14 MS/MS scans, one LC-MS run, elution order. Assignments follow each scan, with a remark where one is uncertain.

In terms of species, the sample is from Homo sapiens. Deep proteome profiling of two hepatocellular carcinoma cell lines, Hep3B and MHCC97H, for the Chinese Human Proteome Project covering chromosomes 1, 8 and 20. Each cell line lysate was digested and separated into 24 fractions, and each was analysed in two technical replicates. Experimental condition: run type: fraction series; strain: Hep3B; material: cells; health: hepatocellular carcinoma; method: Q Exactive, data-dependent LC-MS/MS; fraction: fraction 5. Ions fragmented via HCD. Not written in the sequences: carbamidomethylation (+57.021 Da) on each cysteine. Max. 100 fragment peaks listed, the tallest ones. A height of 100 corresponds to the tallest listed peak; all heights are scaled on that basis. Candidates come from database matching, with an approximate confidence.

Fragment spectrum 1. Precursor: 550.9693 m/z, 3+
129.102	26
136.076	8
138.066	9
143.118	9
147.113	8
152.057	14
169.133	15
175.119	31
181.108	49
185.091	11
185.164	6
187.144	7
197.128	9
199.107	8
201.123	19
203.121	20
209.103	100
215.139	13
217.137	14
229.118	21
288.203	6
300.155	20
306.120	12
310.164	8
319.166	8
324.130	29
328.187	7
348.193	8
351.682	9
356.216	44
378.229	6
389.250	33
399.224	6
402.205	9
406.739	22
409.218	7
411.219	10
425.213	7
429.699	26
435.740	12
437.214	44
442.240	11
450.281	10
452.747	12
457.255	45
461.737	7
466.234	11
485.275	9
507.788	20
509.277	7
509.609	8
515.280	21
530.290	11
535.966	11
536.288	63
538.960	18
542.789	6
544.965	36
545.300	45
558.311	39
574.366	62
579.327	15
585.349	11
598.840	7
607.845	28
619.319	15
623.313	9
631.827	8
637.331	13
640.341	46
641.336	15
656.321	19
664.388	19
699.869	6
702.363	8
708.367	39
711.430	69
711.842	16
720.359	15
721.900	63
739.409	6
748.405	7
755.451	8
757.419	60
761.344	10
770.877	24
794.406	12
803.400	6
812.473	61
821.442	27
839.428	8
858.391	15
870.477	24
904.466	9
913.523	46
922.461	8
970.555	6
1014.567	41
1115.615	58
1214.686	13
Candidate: HADIVTTTTHKTLRG
P(correct): 99%
Alternative assignments: none
Order not fixed by the main ion series: K11-G15
What each peak is:
- 209.103: b2
- 711.430: y6
- 721.900: y13²⁺
- 574.366: y5
- 812.473: y7
- 757.419: y14²⁺
- 1115.615: y10
- 181.108: a2
- 913.523: y8
- 545.300: precursor-H2O³⁺ M+1
- 437.214: b4
- 356.216: y6²⁺
- 1014.567: y9
- 558.311: y10²⁺
- 544.965: precursor-H2O³⁺
- 324.130: b3
- 607.845: y11²⁺
- 406.739: y7²⁺
- 229.118: internal DI
- 300.155: internal ADI
- 507.788: y9²⁺
- 201.123: internal VT
- 664.388: y12²⁺
- 619.319: b6-H2O
- 215.139: internal TL
- 1214.686: y11
- 637.331: b6
- 306.120: b3-H2O
- 197.128: internal TL-H2O
- 319.166: b6²⁺
- 922.461: b9-H2O
- 839.428: b8
- 310.164: b6-H2O²⁺
- 409.218: a4
- 328.187: internal DIV
- 187.144: internal TL-CO
- 598.840: y11-H2O²⁺
- 461.737: b9-H2O²⁺
- 399.224: internal ADIV

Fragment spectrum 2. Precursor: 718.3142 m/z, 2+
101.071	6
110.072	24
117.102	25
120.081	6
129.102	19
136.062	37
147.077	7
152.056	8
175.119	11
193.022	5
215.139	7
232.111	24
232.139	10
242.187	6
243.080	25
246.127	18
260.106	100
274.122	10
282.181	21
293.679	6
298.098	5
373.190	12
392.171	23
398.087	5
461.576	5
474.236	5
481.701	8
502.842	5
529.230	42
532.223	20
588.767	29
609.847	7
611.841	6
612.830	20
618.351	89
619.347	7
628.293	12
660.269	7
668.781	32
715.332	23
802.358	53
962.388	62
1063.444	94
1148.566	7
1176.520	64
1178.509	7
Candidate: VCLTCSSVHCGR
P(correct): 99%
Alternative assignments: none
Order not fixed by the main ion series: none
What each peak is:
- 260.106: b2
- 1063.444: y9
- 1176.520: y10
- 962.388: y8
- 802.358: y7
- 529.230: y4
- 668.781: y11²⁺
- 588.767: y10²⁺
- 110.072: immonium H
- 232.111: a2
- 715.332: y6
- 392.171: y3
- 532.223: y9²⁺
- 246.127: internal CL-CO
- 373.190: b3
- 628.293: y5
- 175.119: y1
- 232.139: y2
- 274.122: internal CL
- 481.701: y8²⁺
- 215.139: internal LT
- 660.269: y11-NH3²⁺
- 298.098: internal HC
- 474.236: b4

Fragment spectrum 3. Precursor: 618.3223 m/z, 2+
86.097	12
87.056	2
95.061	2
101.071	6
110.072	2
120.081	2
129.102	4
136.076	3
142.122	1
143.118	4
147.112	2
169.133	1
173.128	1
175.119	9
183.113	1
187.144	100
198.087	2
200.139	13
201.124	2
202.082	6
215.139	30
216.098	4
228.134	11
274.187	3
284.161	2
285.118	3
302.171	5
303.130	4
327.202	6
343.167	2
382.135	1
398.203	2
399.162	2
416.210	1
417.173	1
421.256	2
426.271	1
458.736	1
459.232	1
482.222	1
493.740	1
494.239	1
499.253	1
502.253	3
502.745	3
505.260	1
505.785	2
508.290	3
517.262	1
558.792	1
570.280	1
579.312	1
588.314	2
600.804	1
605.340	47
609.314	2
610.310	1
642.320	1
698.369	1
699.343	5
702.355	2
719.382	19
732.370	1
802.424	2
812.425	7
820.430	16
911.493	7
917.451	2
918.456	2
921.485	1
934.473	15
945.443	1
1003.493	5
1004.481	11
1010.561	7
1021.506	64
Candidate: TLSNTNPSFVR
P(correct): 99%
Alternative assignments: none
Order not fixed by the main ion series: T1-L2
What each peak is:
- 187.144: a2
- 1021.506: y9
- 605.340: y5
- 215.139: b2
- 719.382: y6
- 820.430: y7
- 934.473: y8
- 86.097: immonium L/I
- 1004.481: y9-NH3
- 175.119: y1
- 202.082: internal SN
- 302.171: b3
- 1003.493: y9-H2O
- 216.098: internal NT
- 303.130: internal SNT
- 502.253: y9-H2O²⁺
- 502.745: y9-NH3²⁺
- 508.290: y4
- 285.118: internal SNT-H2O
- 274.187: y2
- 198.087: internal NT-H2O
- 421.256: y3
- 609.314: precursor-H2O²⁺
- 588.314: y5-NH3
- 284.161: b3-H2O
- 201.124: internal LS
- 120.081: immonium F
- 918.456: y8-NH3 M+1
- 702.355: y6-NH3
- 917.451: y8-NH3
- 87.056: immonium N
- 802.424: y7-H2O
- 398.203: b4-H2O
- 499.253: b5-H2O
- 416.210: b4
- 183.113: internal LS-H2O
- 458.736: y8-H2O²⁺
- 558.792: y10-H2O²⁺
- 417.173: internal SNTN
- 517.262: b5
- 459.232: y8-NH3²⁺
- 173.128: internal LS-CO

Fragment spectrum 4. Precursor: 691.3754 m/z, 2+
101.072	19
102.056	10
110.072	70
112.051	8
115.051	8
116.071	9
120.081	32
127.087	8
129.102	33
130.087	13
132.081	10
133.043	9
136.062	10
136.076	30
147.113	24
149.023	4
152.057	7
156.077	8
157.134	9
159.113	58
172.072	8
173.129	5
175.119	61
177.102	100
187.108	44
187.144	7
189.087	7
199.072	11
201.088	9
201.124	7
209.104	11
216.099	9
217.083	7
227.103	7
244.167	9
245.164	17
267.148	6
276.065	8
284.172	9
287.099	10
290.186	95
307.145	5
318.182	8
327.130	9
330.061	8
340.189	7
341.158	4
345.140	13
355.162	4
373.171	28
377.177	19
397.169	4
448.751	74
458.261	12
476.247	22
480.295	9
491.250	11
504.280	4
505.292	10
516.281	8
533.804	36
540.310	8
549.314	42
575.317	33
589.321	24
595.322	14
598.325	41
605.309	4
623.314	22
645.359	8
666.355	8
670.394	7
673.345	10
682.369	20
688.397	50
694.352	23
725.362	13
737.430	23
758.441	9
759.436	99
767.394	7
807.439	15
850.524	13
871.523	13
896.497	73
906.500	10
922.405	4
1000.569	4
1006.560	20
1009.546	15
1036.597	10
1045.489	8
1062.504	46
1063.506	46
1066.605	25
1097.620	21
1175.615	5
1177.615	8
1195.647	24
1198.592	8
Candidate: SVEGLHAIVVSDR
P(correct): 99%
Alternative assignments: none
Order not fixed by the main ion series: S1-V2, S11-D12
What each peak is:
- 759.436: y7
- 448.751: y8²⁺
- 896.497: y8
- 110.072: immonium H
- 175.119: y1
- 159.113: a2
- 688.397: y6
- 187.108: b2
- 598.325: y11²⁺
- 533.804: y10²⁺
- 575.317: y5
- 373.171: b4
- 1066.605: y10
- 1195.647: y11
- 589.321: y11-H2O²⁺
- 694.352: b7
- 476.247: y4
- 623.314: b6
- 682.369: precursor-H2O²⁺
- 377.177: y3
- 807.439: b8
- 595.322: a6
- 209.104: internal HA
- 102.056: immonium E
- 906.500: b9
- 505.292: y9²⁺
- 666.355: a7
- 670.394: y6-H2O
- 355.162: b4-H2O
- 605.309: b6-H2O

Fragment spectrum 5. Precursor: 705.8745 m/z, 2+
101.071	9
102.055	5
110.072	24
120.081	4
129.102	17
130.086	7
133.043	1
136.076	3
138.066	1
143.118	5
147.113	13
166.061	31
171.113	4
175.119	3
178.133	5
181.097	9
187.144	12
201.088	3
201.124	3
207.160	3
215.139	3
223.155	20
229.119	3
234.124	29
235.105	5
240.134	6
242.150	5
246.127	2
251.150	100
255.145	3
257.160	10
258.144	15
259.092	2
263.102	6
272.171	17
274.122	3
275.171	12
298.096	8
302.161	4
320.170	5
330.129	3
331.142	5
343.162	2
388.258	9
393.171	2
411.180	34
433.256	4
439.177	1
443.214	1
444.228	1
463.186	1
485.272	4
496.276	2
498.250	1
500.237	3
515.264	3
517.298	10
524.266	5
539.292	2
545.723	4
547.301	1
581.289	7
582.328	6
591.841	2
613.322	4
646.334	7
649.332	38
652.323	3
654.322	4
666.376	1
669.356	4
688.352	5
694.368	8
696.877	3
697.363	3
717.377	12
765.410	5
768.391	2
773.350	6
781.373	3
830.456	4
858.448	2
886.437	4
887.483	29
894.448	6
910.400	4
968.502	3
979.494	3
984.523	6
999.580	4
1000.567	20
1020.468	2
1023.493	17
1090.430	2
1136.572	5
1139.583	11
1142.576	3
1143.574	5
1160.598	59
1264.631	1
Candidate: LHCLGLAEEIQK
P(correct): 99%
Alternative assignments: none
Order not fixed by the main ion series: none
What each peak is:
- 251.150: b2
- 1160.598: y10
- 649.332: y11²⁺
- 411.180: b3
- 887.483: y8
- 110.072: immonium H
- 223.155: a2
- 1000.567: y9
- 129.102: y1-H2O
- 1023.493: b9
- 258.144: y2-NH3
- 147.113: y1
- 275.171: y2
- 717.377: y6
- 257.160: y2-H2O
- 517.298: y4
- 101.071: immonium Q
- 388.258: y3
- 694.368: b6
- 298.096: internal HC
- 581.289: b5
- 646.334: y5
- 130.086: y1-NH3
- 894.448: b8
- 1136.572: b10
- 1143.574: y10-NH3
- 765.410: b7
- 331.142: internal CLG
- 242.150: internal IQ
- 102.055: immonium E
- 524.266: b4
- 143.118: internal LG-CO
- 830.456: y7
- 171.113: internal LG
- 201.088: internal AE
- 697.363: precursor-NH3²⁺
- 274.122: internal CL
- 500.237: internal EEIQ
- 330.129: internal AEE
- 1142.576: y10-H2O
- 259.092: internal EE
- 246.127: internal CL-CO
- 393.171: b3-H2O
- 133.043: immonium C(cam)
- 444.228: internal CLGL
- 666.376: a6
- 1264.631: b11
- 443.214: internal LAEE
Probable second peptide in the scan: DFVAPHLAQPTGSQSPPPGSK (3+), giving b2 263.102, y5 485.272, y6 582.328, y7 669.356, b9 979.494

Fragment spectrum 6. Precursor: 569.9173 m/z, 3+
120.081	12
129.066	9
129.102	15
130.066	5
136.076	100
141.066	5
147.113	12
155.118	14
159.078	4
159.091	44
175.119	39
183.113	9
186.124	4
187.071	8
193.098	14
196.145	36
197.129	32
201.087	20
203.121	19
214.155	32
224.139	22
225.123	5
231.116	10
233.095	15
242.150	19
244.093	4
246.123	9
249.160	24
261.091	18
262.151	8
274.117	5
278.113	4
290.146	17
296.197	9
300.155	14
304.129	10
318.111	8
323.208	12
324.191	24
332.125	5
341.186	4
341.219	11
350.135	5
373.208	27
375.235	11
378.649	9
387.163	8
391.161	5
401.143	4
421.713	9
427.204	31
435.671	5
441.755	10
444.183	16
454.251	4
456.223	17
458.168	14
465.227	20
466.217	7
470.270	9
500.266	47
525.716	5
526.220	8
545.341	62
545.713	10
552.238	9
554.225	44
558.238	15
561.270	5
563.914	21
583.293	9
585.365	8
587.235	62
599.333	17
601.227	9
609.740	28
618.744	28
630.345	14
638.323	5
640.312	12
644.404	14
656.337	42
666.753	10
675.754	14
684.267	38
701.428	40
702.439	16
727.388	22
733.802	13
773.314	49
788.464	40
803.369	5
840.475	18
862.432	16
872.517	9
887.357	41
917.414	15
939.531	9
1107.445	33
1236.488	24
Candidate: QLVMEGYNWCHDR
P(correct): 99%
Alternative assignments: none
Order not fixed by the main ion series: Q1-L2
What each peak is:
- 136.076: immonium Y
- 587.235: y4
- 773.314: y5
- 554.225: y8²⁺
- 159.091: immonium W
- 887.357: y6
- 175.119: y1
- 684.267: y10²⁺
- 1107.445: y8
- 214.155: a2
- 427.204: y3
- 609.740: y9-H2O²⁺
- 618.744: y9²⁺
- 324.191: b3-NH3
- 1236.488: y9
- 224.139: b2-H2O
- 563.914: precursor-H2O³⁺
- 242.150: b2
- 203.121: internal VM-CO
- 261.091: internal ME
- 290.146: y2
- 444.183: y6²⁺
- 917.414: b8-H2O
- 233.095: internal ME-CO
- 675.754: y10-NH3²⁺
- 733.802: y11²⁺
- 640.312: b6-H2O
- 323.208: b3-H2O
- 341.219: b3
- 231.116: internal VM
- 545.713: y8-NH3²⁺
- 583.293: b5-H2O
- 378.649: y5-NH3²⁺
- 387.163: y5²⁺
- 318.111: internal MEG
- 187.071: internal EG
- 803.369: b7-H2O
- 225.123: b2-NH3
- 332.125: internal EGY-H2O
- 350.135: internal EGY
- 525.716: y7²⁺
- 435.671: y6-NH3²⁺
- 159.078: internal EG-CO
- 454.251: b4-H2O
- 278.113: internal YN

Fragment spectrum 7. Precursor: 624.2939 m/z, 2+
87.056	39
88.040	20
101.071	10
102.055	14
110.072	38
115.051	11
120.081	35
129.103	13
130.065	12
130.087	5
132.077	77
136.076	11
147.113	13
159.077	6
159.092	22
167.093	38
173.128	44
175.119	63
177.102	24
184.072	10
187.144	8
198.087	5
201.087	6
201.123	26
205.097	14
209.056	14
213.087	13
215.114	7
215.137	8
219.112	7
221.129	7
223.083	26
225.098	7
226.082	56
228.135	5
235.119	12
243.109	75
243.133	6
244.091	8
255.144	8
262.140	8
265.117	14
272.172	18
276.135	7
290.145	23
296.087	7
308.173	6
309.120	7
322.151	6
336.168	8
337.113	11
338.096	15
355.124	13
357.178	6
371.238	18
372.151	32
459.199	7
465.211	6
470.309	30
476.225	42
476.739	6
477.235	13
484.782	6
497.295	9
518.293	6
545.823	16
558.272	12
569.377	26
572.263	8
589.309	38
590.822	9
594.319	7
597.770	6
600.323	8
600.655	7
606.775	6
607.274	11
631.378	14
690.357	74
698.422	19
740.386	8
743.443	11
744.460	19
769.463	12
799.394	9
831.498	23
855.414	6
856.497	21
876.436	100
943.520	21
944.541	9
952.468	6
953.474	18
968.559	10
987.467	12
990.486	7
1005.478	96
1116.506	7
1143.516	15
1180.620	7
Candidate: NQEWTLWDR
P(correct): 99%
Alternative assignments: none
Order not fixed by the main ion series: N1-Q2
What each peak is:
- 876.436: y6
- 1005.478: y7
- 243.109: b2
- 690.357: y5
- 175.119: y1
- 226.082: b2-NH3
- 476.225: y3
- 87.056: a1
- 589.309: y4
- 372.151: b3
- 290.145: y2
- 159.092: immonium W
- 88.040: immonium D
- 102.055: immonium E
- 355.124: b3-NH3
- 558.272: y8-H2O²⁺
- 987.467: y7-H2O
- 101.071: immonium Q
- 225.098: b2-H2O
- 459.199: y3-NH3
- 215.114: a2
- 1116.506: y8-NH3

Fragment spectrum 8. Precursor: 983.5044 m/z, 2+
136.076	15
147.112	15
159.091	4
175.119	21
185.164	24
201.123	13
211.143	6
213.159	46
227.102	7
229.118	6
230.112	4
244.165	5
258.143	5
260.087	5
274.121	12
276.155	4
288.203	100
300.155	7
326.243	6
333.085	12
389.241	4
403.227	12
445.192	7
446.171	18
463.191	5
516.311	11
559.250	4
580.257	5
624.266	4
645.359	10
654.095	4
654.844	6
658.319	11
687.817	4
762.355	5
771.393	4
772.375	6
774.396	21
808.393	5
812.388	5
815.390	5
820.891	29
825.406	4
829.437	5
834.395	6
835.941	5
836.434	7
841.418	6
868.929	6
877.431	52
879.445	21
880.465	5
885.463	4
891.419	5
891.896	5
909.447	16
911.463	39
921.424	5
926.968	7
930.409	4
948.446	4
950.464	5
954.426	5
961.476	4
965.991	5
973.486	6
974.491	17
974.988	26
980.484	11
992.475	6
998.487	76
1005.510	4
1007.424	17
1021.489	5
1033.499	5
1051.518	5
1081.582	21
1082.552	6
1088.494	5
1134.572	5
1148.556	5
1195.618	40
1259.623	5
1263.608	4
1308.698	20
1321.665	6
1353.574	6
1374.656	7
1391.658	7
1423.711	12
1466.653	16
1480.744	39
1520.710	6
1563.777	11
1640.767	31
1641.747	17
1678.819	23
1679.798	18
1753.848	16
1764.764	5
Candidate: LVLCGDLNVAHEEIDLR
P(correct): 99%
Alternative assignments: none
Order not fixed by the main ion series: V9-A10
What each peak is:
- 288.203: y2
- 877.431: y15²⁺
- 213.159: b2
- 1195.618: y10
- 911.463: y7
- 1480.744: y13
- 1640.767: y14
- 820.891: y14²⁺
- 974.988: precursor-NH3²⁺
- 185.164: a2
- 1678.819: b15
- 774.396: y6
- 1081.582: y9
- 175.119: y1
- 1308.698: y11
- 446.171: internal LCGD
- 974.491: precursor-H2O²⁺
- 1753.848: y15
- 201.123: internal DL-CO
- 333.085: internal CGD
- 274.121: internal LC
- 403.227: y3
- 1423.711: y12
- 516.311: y4
- 658.319: b6
- 1563.777: b14
- 645.359: y5
- 926.968: y16²⁺
- 1321.665: b12
- 326.243: b3
- 229.118: internal DL
- 654.844: y11²⁺
- 868.929: y15-NH3²⁺
- 812.388: y14-NH3²⁺
- 885.463: b8
- 771.393: b7

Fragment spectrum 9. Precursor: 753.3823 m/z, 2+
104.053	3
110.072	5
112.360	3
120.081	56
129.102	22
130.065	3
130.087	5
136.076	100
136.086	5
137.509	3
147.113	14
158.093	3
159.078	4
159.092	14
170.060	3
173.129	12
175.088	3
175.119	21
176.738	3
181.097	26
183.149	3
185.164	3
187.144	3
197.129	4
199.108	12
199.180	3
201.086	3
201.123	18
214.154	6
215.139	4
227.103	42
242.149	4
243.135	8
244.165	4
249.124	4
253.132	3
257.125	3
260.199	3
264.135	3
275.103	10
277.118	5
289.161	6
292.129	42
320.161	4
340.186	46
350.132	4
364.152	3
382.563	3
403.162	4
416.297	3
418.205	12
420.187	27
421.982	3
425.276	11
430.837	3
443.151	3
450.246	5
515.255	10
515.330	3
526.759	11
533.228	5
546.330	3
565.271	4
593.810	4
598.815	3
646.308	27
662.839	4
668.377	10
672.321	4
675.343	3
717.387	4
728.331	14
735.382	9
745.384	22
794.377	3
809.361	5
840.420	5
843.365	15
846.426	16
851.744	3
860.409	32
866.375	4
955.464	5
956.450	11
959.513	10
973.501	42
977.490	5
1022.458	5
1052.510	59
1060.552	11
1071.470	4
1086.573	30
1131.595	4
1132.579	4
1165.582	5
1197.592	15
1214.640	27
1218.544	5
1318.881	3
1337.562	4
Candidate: YQQILDVLDENR
P(correct): 99%
Alternative assignments: none
Order not fixed by the main ion series: Y1-Q2
What each peak is:
- 136.076: immonium Y
- 292.129: b2
- 973.501: y8
- 860.409: y7
- 1086.573: y9
- 420.187: b3
- 1214.640: y10
- 646.308: y5
- 745.384: y6
- 175.119: y1
- 418.205: y3
- 515.255: b4-H2O
- 275.103: b2-NH3
- 289.161: y2
- 214.154: internal QI-CO
- 533.228: y4
- 403.162: b3-NH3
- 242.149: internal QI
- 662.839: y11-H2O²⁺
- 158.093: y1-NH3
- 264.135: a2
- 257.125: internal QQ
- 598.815: y10-H2O²⁺

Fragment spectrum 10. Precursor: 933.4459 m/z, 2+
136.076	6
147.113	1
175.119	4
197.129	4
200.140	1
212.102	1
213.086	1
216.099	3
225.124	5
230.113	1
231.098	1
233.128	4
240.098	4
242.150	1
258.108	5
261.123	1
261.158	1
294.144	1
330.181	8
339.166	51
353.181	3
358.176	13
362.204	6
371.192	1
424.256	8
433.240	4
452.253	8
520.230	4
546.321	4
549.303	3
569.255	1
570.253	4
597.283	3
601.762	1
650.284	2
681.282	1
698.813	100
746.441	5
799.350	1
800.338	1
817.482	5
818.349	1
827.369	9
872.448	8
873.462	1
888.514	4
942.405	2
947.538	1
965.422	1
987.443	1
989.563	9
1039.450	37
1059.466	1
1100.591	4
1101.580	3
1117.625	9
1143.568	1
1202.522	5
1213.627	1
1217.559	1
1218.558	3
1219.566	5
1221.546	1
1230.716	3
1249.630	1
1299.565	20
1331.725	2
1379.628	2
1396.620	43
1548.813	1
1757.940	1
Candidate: QLN[Deamidated]LPPYPDTECVYR
P(correct): 45%
Alternative assignments: QLNLPPYPDTECVYR isolated at M+1 (confidence 35%); Q[Deamidated]LNLPPYPDTECVYR (confidence 10%)
What each peak is, assuming the first:
- 698.813: y11²⁺
- 339.166: b3-H2O
- 1396.620: y11
- 1039.450: y8
- 1299.565: y10
- 358.176: internal PPY
- 827.369: y6
- 452.253: b4-H2O
- 136.076: immonium Y
- 1202.522: y9
- 225.124: b2-NH3
- 520.230: y8²⁺
- 175.119: y1
- 233.128: internal PY-CO
- 570.253: internal PPYPD
- 597.283: y4
- 549.303: b5-H2O
- 942.405: y7
- 650.284: y10²⁺
- 601.762: y9²⁺
- 213.086: internal PD
- 242.150: b2
- 261.123: internal PY
- 231.098: internal TE

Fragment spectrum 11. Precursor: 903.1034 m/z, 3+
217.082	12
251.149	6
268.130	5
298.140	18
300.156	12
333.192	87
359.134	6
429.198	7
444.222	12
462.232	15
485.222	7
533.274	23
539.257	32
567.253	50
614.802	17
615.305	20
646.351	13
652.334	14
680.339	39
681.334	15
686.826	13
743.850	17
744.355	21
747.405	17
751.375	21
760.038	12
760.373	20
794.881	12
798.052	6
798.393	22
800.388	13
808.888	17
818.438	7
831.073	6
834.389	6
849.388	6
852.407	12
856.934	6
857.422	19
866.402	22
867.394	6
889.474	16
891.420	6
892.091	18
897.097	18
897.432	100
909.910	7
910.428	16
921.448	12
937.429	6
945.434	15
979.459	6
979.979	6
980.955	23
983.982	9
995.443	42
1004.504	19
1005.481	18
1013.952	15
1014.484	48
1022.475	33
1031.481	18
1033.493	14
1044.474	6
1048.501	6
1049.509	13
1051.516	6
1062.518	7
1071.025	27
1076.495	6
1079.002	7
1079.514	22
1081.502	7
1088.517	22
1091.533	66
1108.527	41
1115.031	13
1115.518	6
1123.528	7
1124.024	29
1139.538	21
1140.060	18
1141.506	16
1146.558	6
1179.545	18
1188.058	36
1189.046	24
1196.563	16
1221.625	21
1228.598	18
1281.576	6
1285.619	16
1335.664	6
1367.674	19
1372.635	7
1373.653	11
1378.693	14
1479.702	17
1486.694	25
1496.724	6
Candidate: DTVNHLADELINSGHSDAATIAEWK
P(correct): 99%
Alternative assignments: none
Order not fixed by the main ion series: D1-T2, W24-K25
What each peak is:
- 897.432: precursor-NH3³⁺
- 333.192: y2
- 1091.533: y10
- 567.253: b5
- 1014.484: y19²⁺
- 995.443: b9
- 1108.527: b10
- 680.339: b6
- 1188.058: b23²⁺
- 1022.475: b20-H2O²⁺
- 539.257: a5
- 1071.025: y20²⁺
- 1486.694: y14
- 533.274: y4
- 980.955: b19²⁺
- 1079.514: b21-NH3²⁺
- 866.402: b8
- 751.375: b7
- 1139.538: y21²⁺
- 1221.625: b11
- 744.355: y14²⁺ M+1
- 615.305: y11²⁺ M+1
- 1004.504: y9
- 1005.481: y19-H2O²⁺
- 1228.598: y11
- 897.097: precursor-H2O³⁺
- 1179.545: b23-NH3²⁺
- 1031.481: b20²⁺
- 298.140: b3-H2O
- 1479.702: b14
- 808.888: b15²⁺
- 747.405: y6
- 743.850: y14²⁺
- 614.802: y11²⁺
- 1285.619: y12
- 889.474: y8
- 1196.563: y22²⁺
- 945.434: b18²⁺
- 462.232: y3
- 646.351: y5
- 686.826: y13²⁺
- 1115.031: b22-NH3²⁺
- 800.388: y15²⁺
- 217.082: b2
- 852.407: b16²⁺
- 300.156: internal LAD
- 444.222: y3-H2O
- 921.448: y17²⁺
- 429.198: internal LADE
- 1123.528: b22²⁺
- 1062.518: y20-NH3²⁺
- 1372.635: y13
- 909.910: b17²⁺
- 818.438: y7
- 1079.002: b21-H2O²⁺
- 849.388: b8-NH3
- 798.052: y22³⁺
- 1335.664: b12
- 251.149: internal HL
- 831.073: y23³⁺
- 856.934: y16²⁺

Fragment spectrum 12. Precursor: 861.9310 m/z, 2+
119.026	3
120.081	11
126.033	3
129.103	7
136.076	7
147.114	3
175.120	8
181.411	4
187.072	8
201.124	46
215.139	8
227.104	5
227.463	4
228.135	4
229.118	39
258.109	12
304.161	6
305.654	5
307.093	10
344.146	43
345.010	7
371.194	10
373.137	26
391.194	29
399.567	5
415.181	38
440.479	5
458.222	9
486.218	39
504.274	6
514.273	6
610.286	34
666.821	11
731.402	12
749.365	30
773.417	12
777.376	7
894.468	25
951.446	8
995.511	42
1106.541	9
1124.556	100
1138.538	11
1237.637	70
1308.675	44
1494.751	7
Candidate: DIDAAIETYNLLSER
P(correct): 99%
Alternative assignments: none
Order not fixed by the main ion series: D1-I2, N10-L11
What each peak is:
- 1124.556: y9
- 1237.637: y10
- 201.124: a2
- 1308.675: y11
- 344.146: b3
- 995.511: y8
- 229.118: b2
- 486.218: b5
- 415.181: b4
- 391.194: y3
- 894.468: y7
- 258.109: internal DAA
- 731.402: y6
- 371.194: internal IDAA
- 458.222: a5
- 1106.541: y9-H2O
- 187.072: internal DA
- 175.120: y1
- 136.076: immonium Y
- 1494.751: y13
- 304.161: y2
- 504.274: y4
- 228.135: internal NL

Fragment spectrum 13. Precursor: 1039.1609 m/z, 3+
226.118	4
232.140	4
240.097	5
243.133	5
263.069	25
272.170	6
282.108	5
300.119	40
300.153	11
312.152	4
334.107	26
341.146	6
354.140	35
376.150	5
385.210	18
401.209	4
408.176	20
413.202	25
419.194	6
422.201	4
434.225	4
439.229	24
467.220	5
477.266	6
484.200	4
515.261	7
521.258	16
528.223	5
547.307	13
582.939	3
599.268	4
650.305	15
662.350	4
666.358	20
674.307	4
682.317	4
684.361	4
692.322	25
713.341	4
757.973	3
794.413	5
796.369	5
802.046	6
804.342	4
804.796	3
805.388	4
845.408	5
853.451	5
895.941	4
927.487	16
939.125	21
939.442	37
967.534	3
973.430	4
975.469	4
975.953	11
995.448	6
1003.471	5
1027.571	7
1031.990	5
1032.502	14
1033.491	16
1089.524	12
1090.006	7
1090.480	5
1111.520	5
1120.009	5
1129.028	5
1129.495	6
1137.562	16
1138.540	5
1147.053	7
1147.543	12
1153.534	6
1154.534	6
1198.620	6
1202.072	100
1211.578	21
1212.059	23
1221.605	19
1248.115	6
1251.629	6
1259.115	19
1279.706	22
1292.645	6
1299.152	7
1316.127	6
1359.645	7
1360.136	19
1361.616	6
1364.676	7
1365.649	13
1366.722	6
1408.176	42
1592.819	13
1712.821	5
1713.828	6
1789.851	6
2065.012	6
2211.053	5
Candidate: DALPSDLPQDLCPLYRPGEWEDLASEK isolated at M+1
P(correct): 90%
Alternative assignments: none
Order not fixed by the main ion series: D1-L3, P13-D22, A24-K27
What each peak is:
- 1202.072: y20²⁺
- 1408.176: y24²⁺
- 300.119: internal PSD
- 413.202: internal LPSD
- 1360.136: y23²⁺ M+1
- 547.307: y5
- 1089.524: y18²⁺
- 1147.543: b11-H2O
- 300.153: b3
- 1359.645: y23²⁺
- 341.146: internal PQD
- 1789.851: y15
- 1316.127: y22²⁺
- 1153.534: y19²⁺
- 1031.990: y17²⁺
- 282.108: internal PSD-H2O
- 434.225: y4
- 975.469: y16²⁺
- 599.268: b6

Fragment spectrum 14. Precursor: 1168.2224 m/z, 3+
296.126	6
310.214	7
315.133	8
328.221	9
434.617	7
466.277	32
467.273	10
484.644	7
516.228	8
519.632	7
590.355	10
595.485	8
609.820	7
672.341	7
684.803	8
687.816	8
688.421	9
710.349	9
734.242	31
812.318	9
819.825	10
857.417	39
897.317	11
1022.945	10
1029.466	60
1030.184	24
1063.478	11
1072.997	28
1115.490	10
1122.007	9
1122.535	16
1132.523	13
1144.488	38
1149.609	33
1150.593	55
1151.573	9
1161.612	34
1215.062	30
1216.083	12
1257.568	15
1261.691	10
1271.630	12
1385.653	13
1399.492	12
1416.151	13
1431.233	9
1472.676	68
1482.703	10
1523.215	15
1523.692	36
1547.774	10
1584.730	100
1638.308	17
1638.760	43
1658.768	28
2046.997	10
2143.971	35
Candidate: LITETNCQLWVVEEQSVSQIDGDFEDYKR isolated at M+1
P(correct): 70%
Alternative assignments: LITETNCQ[Deamidated]LWVVEEQSVSQIDGDFEDYKR (confidence 15%); other (confidence 15%)
What each peak is, assuming the first:
- 1472.676: y12
- 1029.466: y8
- 857.417: y6
- 1144.488: y9
- 2143.971: y18
- 466.277: y3
- 1215.062: y20²⁺
- 1658.768: y14
- 1257.568: y10
- 1523.215: y25²⁺
- 1385.653: y11
- 1271.630: y21²⁺
- 1063.478: y18-H2O²⁺
- 1022.945: y17²⁺
- 1122.007: y19²⁺
- 710.349: y5
- 328.221: b3
- 684.803: y11-NH3²⁺
- 310.214: b3-H2O